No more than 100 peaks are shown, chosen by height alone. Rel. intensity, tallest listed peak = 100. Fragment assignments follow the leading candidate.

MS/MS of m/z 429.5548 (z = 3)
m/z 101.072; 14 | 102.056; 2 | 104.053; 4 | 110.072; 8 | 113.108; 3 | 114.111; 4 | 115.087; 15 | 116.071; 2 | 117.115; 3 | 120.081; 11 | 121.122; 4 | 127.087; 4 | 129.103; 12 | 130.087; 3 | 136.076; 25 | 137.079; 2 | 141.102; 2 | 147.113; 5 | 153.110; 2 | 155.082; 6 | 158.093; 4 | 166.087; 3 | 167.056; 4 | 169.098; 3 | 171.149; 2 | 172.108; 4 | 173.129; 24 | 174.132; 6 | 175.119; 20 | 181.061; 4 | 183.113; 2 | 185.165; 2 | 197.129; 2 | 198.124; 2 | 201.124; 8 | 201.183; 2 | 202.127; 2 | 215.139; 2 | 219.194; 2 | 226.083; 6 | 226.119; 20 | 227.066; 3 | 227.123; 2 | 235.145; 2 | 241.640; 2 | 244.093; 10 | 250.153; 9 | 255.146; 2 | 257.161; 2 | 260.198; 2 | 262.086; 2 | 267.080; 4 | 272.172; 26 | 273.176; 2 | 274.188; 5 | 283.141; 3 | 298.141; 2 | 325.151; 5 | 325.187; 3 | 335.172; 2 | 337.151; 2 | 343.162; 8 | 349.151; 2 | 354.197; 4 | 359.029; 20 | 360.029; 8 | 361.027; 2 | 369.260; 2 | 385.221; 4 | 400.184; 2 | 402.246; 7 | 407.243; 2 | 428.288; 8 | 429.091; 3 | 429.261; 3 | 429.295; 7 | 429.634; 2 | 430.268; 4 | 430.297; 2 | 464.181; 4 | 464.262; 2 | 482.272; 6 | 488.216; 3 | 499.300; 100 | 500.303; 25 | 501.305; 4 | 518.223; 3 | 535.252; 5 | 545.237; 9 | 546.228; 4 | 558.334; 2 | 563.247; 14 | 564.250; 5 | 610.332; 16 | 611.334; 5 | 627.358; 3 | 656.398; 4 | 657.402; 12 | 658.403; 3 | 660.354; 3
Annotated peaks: 175.119: y1 +R, 274.188: y2 +V, 402.246: y3 +Q, 499.300: y4 +P, 250.153: y4²⁺, 627.358: y5 +Q, 244.093: b2 +QD, 343.162: b3 +V, 563.247: b5 +YG, 158.093: y1-NH3, 257.161: y2-NH3, 385.221: y3-NH3, 482.272: y4-NH3, 241.640: y4-NH3²⁺, 610.332: y5-NH3, 354.197: y6-NH3²⁺, 226.083: b2-H2O, 227.066: b2-NH3, 325.151: b3-H2O, 488.216: b4-H2O, 545.237: b5-H2O, 101.072: a1, 535.252: a5, 127.087: GP-CO internal, 155.082: GP internal, 198.124: PQ-CO internal, 226.119: PQ internal, 283.141: GPQ internal, 325.187: PQV internal, 136.076: Y immonium, 137.079: Y immonium iso1, 227.123: PQ internal iso1, 500.303: y4 iso1, 501.305: y4 iso2, 564.250: b5 iso1, 611.334: y5-NH3 iso1
Potential peptides:
* QDVYGPQPQVR - 0.99
Mods: none | Precursor error: +0.8 ppm | Share of listed intensity explained: 55% | Bond coverage: 8 of 10 | Protein: Catenin delta-1 (CTNND1, O60716) | Organism: Homo sapiens | Precursor neutral mass: 1285.643 Da | Residues whose order the peaks leave open: Q1-D2, Y4-G5

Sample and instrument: The sample was taken from Homo sapiens. Recorded for this sample: material: kidney tissue; method: LC-MS/MS, Q Exactive HF. Protease for the digest: trypsin. Spectra were acquired by HCD fragmentation.